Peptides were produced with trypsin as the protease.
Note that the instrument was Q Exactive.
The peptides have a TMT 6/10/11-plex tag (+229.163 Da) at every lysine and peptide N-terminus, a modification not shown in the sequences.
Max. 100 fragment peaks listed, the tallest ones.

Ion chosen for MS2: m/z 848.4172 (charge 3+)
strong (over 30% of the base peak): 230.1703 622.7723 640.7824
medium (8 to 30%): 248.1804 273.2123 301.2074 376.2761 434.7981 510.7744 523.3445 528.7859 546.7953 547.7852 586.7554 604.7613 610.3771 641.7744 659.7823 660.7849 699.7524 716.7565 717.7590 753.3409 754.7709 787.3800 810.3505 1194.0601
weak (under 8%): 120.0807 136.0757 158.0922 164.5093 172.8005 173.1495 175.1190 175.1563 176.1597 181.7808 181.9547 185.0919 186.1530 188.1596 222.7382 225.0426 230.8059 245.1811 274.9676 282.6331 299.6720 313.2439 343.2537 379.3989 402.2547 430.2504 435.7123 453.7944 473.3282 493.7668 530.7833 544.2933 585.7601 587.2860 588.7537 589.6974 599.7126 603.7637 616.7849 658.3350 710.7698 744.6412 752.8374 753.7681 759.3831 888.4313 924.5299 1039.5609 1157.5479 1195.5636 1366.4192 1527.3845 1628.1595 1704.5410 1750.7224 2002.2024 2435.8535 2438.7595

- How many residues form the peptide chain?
  It has 18 residues.

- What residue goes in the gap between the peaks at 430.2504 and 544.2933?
  gap=114.0429; residue=asparagine (N); residue mass=114.0429

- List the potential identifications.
  AENNETERESDDSNLSFK [firm]

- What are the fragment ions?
  120.08,immonium F
230.17,cleaved tag
273.21,a1
301.21,b1
376.28,y1
402.25,a2
430.25,b2
523.34,y2
544.29,b3
587.29,b8^2
610.38,y3
658.34,b4
752.84,b11^2
759.38,a5
787.38,b5
810.35,b12^2
888.43,b6
924.53,y6
1039.56,y7

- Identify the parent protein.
  NAD(P)H-quinone oxidoreductase subunit S, chloroplastic (ndhS, Q9T0A4), residues 88 to 105.